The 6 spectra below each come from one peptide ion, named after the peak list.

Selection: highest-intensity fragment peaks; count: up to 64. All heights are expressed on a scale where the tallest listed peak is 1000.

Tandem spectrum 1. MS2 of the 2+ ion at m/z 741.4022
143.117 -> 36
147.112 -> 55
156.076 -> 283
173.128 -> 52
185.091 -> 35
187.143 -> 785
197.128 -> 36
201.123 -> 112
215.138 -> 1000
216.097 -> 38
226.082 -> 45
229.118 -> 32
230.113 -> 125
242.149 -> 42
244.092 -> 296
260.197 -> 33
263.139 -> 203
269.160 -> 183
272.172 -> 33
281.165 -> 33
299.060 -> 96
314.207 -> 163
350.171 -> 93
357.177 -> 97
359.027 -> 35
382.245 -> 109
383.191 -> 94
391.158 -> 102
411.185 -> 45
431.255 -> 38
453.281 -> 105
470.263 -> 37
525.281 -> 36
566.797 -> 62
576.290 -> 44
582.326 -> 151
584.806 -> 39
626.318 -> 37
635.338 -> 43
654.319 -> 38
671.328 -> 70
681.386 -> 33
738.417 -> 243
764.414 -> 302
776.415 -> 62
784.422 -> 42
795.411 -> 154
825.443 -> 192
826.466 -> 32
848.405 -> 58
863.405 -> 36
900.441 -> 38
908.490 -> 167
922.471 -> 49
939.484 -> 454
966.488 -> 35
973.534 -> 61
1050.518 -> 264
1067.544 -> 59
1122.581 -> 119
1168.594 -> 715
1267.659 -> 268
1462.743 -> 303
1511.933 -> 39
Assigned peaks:
156.076: y1 +H
269.160: y2 +I
382.245: y3 +L
453.281: y4 +A
582.326: y5 +E
681.386: y6 +V
738.417: y7 +G
825.443: y8 +S
939.484: y9 +N
1067.544: y10 +Q
1168.594: y11 +T
584.806: y11 2+
1267.659: y12 +V
215.138: b2 +TL
314.207: b3 +V
922.471: y9-NH3
1050.518: y10-NH3
576.290: y11-NH3 2+
197.128: b2-H2O
187.143: a2
173.128: VT-CO internal
201.123: VT internal
229.118: VE internal
230.113: TQ internal
357.177: GVEA internal
Suggested sequence: TLVTQNSGVEALIH
Probability: 99%
Mass error: +0.9 ppm
Matched intensity: 64%
Bonds covered: 12 of 13
Protein: Junction plakoglobin (JUP, P14923)

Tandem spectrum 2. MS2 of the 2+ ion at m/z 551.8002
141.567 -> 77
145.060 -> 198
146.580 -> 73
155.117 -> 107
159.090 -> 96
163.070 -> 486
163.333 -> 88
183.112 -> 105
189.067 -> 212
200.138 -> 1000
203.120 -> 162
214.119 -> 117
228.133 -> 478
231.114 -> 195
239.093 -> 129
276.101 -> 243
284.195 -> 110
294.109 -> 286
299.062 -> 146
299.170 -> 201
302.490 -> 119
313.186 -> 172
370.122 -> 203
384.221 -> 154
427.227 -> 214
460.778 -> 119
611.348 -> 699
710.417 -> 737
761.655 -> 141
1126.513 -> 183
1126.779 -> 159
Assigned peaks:
163.070: y2 +GS
294.109: y3 +M
228.133: b2 +NI
299.170: b3 +A
427.227: b4 +Q
611.348: b6 +IA
710.417: b7 +V
145.060: y2-H2O
276.101: y3-H2O
200.138: a2
189.067: MG internal
203.120: VM-CO internal
231.114: VM internal
284.195: IAV internal
313.186: IAQ internal
384.221: AQIA internal
Suggested sequence: NIAQIAVVMGS
Probability: 99%
Mass error: +0.6 ppm
Matched intensity: 75%
Bonds covered: 7 of 10
Protein: Methylcrotonoyl-CoA carboxylase beta chain, mitochondrial (MCCC2, Q9HCC0)

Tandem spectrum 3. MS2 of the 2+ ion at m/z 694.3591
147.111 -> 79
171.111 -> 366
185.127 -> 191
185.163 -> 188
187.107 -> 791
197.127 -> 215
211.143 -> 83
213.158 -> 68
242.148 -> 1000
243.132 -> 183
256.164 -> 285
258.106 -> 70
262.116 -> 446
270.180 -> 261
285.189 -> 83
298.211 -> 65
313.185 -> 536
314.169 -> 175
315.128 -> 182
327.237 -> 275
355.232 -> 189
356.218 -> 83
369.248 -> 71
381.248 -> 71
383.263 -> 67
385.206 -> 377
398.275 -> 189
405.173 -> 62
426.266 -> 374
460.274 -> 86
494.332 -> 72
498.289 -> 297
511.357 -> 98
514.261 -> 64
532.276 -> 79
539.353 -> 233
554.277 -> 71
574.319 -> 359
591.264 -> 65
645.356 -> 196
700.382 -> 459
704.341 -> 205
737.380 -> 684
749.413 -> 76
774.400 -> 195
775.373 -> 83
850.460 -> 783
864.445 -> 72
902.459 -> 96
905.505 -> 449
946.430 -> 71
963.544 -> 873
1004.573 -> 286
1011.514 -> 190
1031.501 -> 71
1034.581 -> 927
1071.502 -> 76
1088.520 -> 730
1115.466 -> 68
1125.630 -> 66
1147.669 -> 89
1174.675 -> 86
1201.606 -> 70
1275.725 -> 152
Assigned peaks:
187.107: y2 +AP
256.164: b3 +AAL
385.206: b4 +E
498.289: b5 +L
645.356: b6 +F
774.400: b7 +E
902.459: b8 +Q
1031.501: b9 +E
1088.520: b10 +G
1201.606: b11 +L
1071.502: b10-NH3
242.148: GLA internal
314.169: ALE internal
315.128: QEG internal
356.218: LEL internal
405.173: FEQ internal
Suggested sequence: AALELFEQEGLAP
Probability: 99%
Mass error: +0.4 ppm
Matched intensity: 30%
Bonds covered: 9 of 12
Protein: Bifunctional ligase/repressor BirA (birA, P06709)

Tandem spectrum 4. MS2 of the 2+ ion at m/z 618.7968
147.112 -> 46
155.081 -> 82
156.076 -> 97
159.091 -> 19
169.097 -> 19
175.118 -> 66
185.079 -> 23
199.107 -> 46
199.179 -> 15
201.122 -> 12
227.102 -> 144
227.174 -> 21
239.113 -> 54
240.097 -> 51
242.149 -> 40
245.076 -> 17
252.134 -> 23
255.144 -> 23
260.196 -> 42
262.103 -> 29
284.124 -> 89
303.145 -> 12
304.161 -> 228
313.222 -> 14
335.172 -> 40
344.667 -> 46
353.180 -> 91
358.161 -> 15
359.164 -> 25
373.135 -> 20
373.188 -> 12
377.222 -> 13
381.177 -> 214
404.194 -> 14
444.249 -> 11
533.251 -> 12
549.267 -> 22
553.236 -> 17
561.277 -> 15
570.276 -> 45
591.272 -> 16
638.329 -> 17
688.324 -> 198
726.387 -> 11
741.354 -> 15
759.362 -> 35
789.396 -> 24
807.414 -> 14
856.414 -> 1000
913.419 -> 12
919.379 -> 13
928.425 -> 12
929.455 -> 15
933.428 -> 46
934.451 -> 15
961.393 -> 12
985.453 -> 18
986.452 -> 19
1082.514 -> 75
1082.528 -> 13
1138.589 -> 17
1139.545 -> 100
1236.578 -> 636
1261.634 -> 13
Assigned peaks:
175.118: y1 +R
304.161: y2 +E
591.272: y5 +ATD
688.324: y6 +P
344.667: y6 2+
759.362: y7 +A
856.414: y8 +P
985.453: y9 +E
1082.514: y10 +P
1139.545: y11 +G
570.276: y11 2+
155.081: b2 +PG
252.134: b3 +P
381.177: b4 +E
549.267: b6 +PA
933.428: b10
741.354: y7-H2O
533.251: y10-NH3 2+
353.180: a4
1236.578: p
169.097: PA internal
199.107: PE-CO internal
227.102: PE internal
245.076: DE internal
284.124: GPE internal
986.452: y9 iso1
Suggested sequence: PGPEPAPATDER
Probability: 99%
Mass error: +0.7 ppm
Matched intensity: 79%
Bonds covered: 9 of 11
Protein: Plectin (PLEC, Q15149)

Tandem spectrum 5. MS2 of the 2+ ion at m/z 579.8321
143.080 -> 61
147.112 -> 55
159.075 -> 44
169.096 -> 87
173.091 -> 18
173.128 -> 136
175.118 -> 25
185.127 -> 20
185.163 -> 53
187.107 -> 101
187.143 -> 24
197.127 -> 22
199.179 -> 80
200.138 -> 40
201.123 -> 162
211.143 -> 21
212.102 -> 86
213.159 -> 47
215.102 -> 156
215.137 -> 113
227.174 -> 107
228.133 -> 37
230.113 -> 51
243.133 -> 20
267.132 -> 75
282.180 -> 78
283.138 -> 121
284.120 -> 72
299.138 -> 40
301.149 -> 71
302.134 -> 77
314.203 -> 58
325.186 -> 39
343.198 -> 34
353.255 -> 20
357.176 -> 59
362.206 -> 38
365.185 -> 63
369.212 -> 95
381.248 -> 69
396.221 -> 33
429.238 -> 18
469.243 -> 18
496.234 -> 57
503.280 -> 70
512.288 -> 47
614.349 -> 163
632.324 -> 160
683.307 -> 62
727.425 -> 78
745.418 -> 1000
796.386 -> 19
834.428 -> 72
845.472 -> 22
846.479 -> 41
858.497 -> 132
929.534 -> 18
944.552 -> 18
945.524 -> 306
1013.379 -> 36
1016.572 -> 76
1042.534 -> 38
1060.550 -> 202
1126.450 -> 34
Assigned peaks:
147.112: y1 +K
365.185: y3 +MS
745.418: y7
858.497: y8 +L
929.534: y9 +A
1016.572: y10 +S
143.080: b2 +AA
230.113: b3 +S
301.149: b4 +A
727.425: y7-H2O
212.102: b3-H2O
283.138: b4-H2O
396.221: b5-H2O
282.180: ALP internal
343.198: ASAL internal
369.212: SALP internal
381.248: PALV internal
512.288: PALVM internal
Suggested sequence: AASALPALVMSK
Probability: 99%
Mass error: +1.6 ppm
Matched intensity: 41%
Bonds covered: 6 of 11
Protein: Large ribosomal subunit protein uL4 (RPL4, P36578)

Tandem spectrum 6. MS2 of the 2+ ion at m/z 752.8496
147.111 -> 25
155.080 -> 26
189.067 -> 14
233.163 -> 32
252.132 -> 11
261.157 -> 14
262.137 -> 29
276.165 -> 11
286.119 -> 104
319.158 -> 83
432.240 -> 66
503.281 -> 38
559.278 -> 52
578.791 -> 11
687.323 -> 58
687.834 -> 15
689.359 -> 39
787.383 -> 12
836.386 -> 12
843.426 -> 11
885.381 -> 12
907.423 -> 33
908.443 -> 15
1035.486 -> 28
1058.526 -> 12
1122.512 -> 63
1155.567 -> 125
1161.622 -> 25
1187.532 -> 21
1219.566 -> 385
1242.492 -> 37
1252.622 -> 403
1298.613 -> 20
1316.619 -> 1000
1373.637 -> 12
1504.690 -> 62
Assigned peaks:
147.111: y1 +K
262.137: y2 +D
319.158: y3 +G
432.240: y4 +L
503.281: y5 +A
689.359: y6 +W
836.386: y7 +M[Oxidation]
907.423: y8 +A
1035.486: y9 +Q
1122.512: y10 +S
1219.566: y11 +P
1316.619: y12 +P
1373.637: y13 +G
687.323: y13 2+
189.067: b2 +MG
286.119: b3 +P
843.426: y8-CH4SO
1155.567: y11-CH4SO
1252.622: y12-CH4SO
1298.613: y12-H2O
155.080: GP internal
252.132: GPP internal
Suggested sequence: MGPPSQAM[Oxidation]WALGDK
Probability: 99%
Mass error: -0.2 ppm
Matched intensity: 89%
Bonds covered: 13 of 13
Protein: Acetyl-CoA carboxylase 1 (ACACA, Q13085)

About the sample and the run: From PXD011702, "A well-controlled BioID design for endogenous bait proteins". Sample organism: Homo sapiens. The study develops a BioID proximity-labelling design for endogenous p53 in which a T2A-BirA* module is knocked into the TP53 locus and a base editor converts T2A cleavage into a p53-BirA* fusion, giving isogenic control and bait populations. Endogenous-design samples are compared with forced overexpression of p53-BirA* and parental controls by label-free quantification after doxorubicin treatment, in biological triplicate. The peptides result from digestion with trypsin. Measured on Q Exactive. The software merged each recognised isotope cluster into one peak at charge 1.